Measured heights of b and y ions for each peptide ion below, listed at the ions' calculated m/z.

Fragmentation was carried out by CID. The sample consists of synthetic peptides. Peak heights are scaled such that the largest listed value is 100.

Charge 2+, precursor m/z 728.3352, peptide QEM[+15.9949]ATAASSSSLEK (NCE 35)
258.108 : 1 "b2"; 389.239 : 2 "y3"; 476.271 : 4 "y4"; 563.304 : 3 "y5"; 577.229 : 1 "b5"
599.785 : 2 "y12²⁺"; 648.266 : 2 "b6"; 650.336 : 8 "y6"; 719.303 : 100 "b7"; 737.368 : 19 "y7"
808.405 : 26 "y8"; 879.442 : 23 "y9"; 980.490 : 12 "y10"; 1051.527 : 6 "y11"; 1198.562 : 5 "y12"

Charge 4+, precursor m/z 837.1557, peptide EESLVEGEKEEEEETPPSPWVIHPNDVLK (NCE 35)
259.092 : 2 "b2"; 359.265 : 1 "y3"; 439.915 : 1 "y11³⁺"; 459.209 : 3 "b4"; 501.243 : 3 "b9²⁺"
558.277 : 3 "b5"; 565.764 : 2 "b10²⁺"; 567.310 : 4 "y15³⁺"; 588.335 : 2 "y5"; 610.325 : 2 "y16³⁺"
653.339 : 2 "y17³⁺"; 659.369 : 5 "y11²⁺"; 685.388 : 4 "y6"; 687.320 : 4 "b6"; 694.807 : 4 "b12²⁺"
702.885 : 6 "y12²⁺"; 739.367 : 1 "y19³⁺"; 744.341 : 3 "b7"; 751.412 : 15 "y13²⁺"; 759.328 : 9 "b13²⁺"
782.381 : 1 "y20³⁺"; 799.938 : 100 "y14²⁺"; 822.447 : 11 "y7"; 823.849 : 13 "b14²⁺"; 825.080 : 7 "y21³⁺"
850.462 : 11 "y15²⁺"; 868.094 : 3 "y22³⁺"; 873.384 : 3 "b8"; 874.373 : 26 "b15²⁺"; 887.745 : 8 "b23³⁺"
920.096 : 3 "b24³⁺"; 922.900 : 4 "b16²⁺"; 930.115 : 4 "y24³⁺"; 935.531 : 3 "y8"; 958.110 : 7 "b25³⁺"
963.138 : 13 "y25³⁺"; 971.426 : 4 "b17²⁺"; 979.505 : 5 "y17²⁺"; 996.452 : 2 "b26³⁺"; 1000.833 : 2 "y26³⁺"
1001.479 : 5 "b9"; 1014.942 : 2 "b18²⁺"; 1029.475 : 3 "b27³⁺"; 1029.843 : 6 "y27³⁺"; 1034.599 : 4 "y9"
1044.026 : 3 "y18²⁺"; 1063.468 : 3 "b19²⁺"; 1067.170 : 3 "b28³⁺"; 1072.858 : 3 "y28³⁺"; 1130.521 : 3 "b10"
1173.068 : 2 "y20²⁺"; 1259.564 : 2 "b11"; 1388.606 : 1 "b12"; 1747.739 : 2 "b15"

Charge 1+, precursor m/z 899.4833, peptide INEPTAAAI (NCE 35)
345.213 : 2 "y4"; 357.177 : 2 "b3"; 454.230 : 3 "b4"; 543.314 : 13 "y6"; 626.314 : 15 "b6"
672.356 : 7 "y7"; 697.352 : 51 "b7"; 768.389 : 100 "b8"; 786.399 : 37 "y8"

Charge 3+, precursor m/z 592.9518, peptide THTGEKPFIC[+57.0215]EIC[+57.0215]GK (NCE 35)
204.134 : 1 "y2"; 239.114 : 25 "b2"; 340.162 : 4 "b3"; 364.165 : 3 "y3"; 383.665 : 2 "y6²⁺"
449.725 : 1 "b8²⁺"; 477.249 : 4 "y4"; 506.267 : 3 "b9²⁺"; 526.226 : 5 "b5"; 562.267 : 8 "y9²⁺"
606.292 : 3 "y5"; 626.315 : 5 "y10²⁺"; 650.803 : 2 "b11²⁺"; 654.321 : 2 "b6"; 707.345 : 2 "b12²⁺"
719.347 : 49 "y12²⁺"; 766.322 : 9 "y6"; 769.871 : 100 "y13²⁺"; 815.871 : 4 "b14²⁺"; 879.406 : 4 "y7"
1123.527 : 6 "y9"